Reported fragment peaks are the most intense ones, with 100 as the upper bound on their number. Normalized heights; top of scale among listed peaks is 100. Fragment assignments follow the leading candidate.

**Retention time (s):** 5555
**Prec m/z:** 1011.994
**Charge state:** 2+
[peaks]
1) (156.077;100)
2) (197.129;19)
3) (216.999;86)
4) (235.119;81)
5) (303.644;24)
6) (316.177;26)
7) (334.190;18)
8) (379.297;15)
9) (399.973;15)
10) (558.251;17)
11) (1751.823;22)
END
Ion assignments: 156.077 y1 | 197.129 internal-PV | 235.119 b2 | 316.177 b3-H2O | 334.190 b3 | 558.251 y5 | 1751.823 b16-NH3
Putative IDs:
  HPVVAEIINAYEESTDVH (60%)
  something else (40%)
Measured neutral mass: 2021.973 Da

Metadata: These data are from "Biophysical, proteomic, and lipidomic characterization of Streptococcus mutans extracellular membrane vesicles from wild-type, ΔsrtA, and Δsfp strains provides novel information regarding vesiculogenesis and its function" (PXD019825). The specimen is from Streptococcus mutans serotype C. Experimental condition: material: cytoplasmic membrane; medium: Terleckyj defined medium; genotype: sfp deletion. The proteins were cleaved with trypsin. The instrument used was Q Exactive HF.